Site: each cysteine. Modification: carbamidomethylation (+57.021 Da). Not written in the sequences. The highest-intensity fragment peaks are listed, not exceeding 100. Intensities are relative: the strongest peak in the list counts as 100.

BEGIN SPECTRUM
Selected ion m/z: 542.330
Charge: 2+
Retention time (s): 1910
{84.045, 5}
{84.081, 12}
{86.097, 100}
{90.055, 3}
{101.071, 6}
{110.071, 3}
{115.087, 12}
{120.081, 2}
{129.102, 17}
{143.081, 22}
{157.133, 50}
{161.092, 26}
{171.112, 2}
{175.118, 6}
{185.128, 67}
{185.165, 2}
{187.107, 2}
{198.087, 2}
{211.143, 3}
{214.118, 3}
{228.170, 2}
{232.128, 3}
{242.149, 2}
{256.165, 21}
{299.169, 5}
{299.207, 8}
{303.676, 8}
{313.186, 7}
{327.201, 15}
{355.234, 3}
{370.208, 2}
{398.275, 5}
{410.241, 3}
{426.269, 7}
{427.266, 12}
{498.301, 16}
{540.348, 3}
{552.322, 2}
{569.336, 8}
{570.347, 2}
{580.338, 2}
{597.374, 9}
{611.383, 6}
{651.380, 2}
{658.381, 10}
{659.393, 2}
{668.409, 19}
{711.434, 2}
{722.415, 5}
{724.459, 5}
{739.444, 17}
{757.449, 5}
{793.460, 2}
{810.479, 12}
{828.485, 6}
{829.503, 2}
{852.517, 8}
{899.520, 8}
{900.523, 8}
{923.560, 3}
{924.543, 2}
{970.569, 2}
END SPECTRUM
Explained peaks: 84.05 immonium Q-NH3, 84.08 immonium K-NH3, 86.10 immonium L/I, 90.06 y1, 101.07 immonium Q, 143.08 y2-H2O, 157.13 a2, 161.09 y2, 171.11 internal AV, 185.13 b2, 214.12 y3-H2O, 228.17 a3, 232.13 y3, 242.15 internal LQ, 256.17 b3, 299.17 internal GLQ, 299.21 a4, 313.19 internal LQA, 327.20 b4, 370.21 internal GLQA, 398.28 a5, 426.27 b5, 427.27 internal KGLQ, 611.38 b7, 658.38 y7, 724.46 b8, 757.45 y8, 828.49 y9, 852.52 b9, 899.52 y10, 900.52 y10 M+1, 923.56 b10, 970.57 y11
Plausible peptides:
- LAAAVKGLQAAA, high, 99%
Calculated monoisotopic mass: 1082.6448 Da
Intensity explained: 73%
Bond coverage: 10 of 11
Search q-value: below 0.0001
Measured neutral mass: 1082.645 Da

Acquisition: Taxonomy: Burkholderia sp. H5.7(2011). The sample: strain: SRS-46; genome: SAMN08567954; material: cells; treatment: untreated (no uranium); dose: 0 µM uranium; time: 1 day; medium: 4 M medium with 0.04% yeast extract. Cleaved with trypsin. Measured on Q Exactive.